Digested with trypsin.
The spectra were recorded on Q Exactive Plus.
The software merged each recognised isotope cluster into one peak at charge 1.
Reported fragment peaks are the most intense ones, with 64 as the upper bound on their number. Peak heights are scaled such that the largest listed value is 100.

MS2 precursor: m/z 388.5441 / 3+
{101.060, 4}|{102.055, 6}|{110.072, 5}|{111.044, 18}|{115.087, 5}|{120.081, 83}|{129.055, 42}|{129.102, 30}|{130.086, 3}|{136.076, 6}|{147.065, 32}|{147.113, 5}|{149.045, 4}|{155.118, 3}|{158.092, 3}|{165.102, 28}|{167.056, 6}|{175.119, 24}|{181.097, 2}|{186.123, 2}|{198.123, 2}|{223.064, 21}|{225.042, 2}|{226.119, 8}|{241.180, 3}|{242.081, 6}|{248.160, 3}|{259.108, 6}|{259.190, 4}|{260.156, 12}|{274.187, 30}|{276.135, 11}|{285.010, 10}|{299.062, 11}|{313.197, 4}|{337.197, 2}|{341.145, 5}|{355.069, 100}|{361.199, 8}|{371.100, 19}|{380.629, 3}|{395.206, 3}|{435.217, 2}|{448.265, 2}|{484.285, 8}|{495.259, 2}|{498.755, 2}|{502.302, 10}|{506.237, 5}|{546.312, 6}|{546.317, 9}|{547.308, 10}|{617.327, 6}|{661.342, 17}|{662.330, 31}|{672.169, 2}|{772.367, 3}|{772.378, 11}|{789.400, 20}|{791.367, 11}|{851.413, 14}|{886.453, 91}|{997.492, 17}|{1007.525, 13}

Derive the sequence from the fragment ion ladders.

The precursor m/z of 388.5441 at charge 3+ translates to a neutral mass of 1162.610 Da.

y-ion ladder, read starting at the C-terminus, from H2O plus a proton (19.018):
y1 175.119: +156.101 = R
y2 274.187: +99.068 = V
y4 502.302: +228.115 = a gap consistent with D + L/I, or E + V
y5 617.327: +115.025 = D
y7 851.413: +234.086 = a gap consistent with A + Y, or F + S, or M(+15.99) + S
y8 1007.525: +156.112 = R
The whole peptide (MH+) lies 156.09 above the last y ion, matching a gap consistent with R, or G + V

b ladder (N-terminus first), start = proton (1.007):
b? 313.197: +312.190 = a gap consistent with R + R
b? 547.308: +234.111 = a gap consistent with A + Y, or F + S, or H + P
b? 662.330: +115.022 = D
b? 791.367: +129.037 = E
Final b -> MH+ less water: 354.24 = an unread stretch

Between the cleavages of b 791.367 and y 274.187, by the precursor mass: 99.07 = V

Combined: [156.09 Da]R[234.111 Da]DEVVR. These steps give only the mass of each gap.

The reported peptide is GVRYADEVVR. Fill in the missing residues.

- GV: calculated 156.090, observed 156.09
- YA: calculated 234.100, observed 234.111
The peptide's calculated mass is 1162.609 Da.

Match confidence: 99%
Interpreted peaks: 175.119 is y1 | 274.187 is y2 | 502.302 is y4 | 617.327 is y5 | 851.413 is y7 | 1007.525 is y8 | 313.197 is b3 | 547.308 is b5 | 662.330 is b6 | 791.367 is b7 | 495.259 is b9(2+) | 158.092 is y1-17 | 484.285 is y4-18 | 129.102 is a2 | 506.237 is int(RYAD) | 102.055 is E immonium | 136.076 is Y immonium